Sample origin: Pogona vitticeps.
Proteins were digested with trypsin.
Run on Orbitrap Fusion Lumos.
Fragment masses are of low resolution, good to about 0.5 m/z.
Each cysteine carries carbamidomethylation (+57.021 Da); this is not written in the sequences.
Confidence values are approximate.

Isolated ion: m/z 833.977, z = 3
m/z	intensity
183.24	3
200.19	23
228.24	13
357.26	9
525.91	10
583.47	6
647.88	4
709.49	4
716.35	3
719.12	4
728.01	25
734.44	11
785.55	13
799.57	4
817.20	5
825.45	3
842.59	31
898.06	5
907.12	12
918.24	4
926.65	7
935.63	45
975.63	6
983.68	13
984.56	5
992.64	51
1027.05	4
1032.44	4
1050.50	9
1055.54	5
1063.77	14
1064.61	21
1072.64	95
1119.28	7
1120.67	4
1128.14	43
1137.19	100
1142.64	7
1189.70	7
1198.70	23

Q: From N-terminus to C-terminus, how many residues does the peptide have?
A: Length: 20 residues.

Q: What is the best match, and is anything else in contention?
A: NLECNGENDCEDNSDERNCR (99%)

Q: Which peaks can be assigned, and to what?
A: 200.19 is a2, 228.24 is b2, 357.26 is b3, 525.91 is y8^2, 583.47 is y9^2, 647.88 is y10^2, 716.35 is y5-H2O, 728.01 is y11^2, 734.44 is y5, 785.55 is y12^2, 842.59 is y13^2, 898.06 is y14-H2O^2, 907.12 is y14^2, 935.63 is y15^2, 983.68 is y16-H2O^2, 992.64 is y16^2, 1032.44 is y8-H2O, 1050.50 is y8, 1063.77 is y17-H2O^2 or y17-NH3^2, 1072.64 is y17^2, 1128.14 is y18-H2O^2, 1137.19 is y18^2

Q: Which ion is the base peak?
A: At m/z 1137.19: y18^2, corresponding to the last 18 residues (ECNGENDCEDNSDERNCR), charge 2+.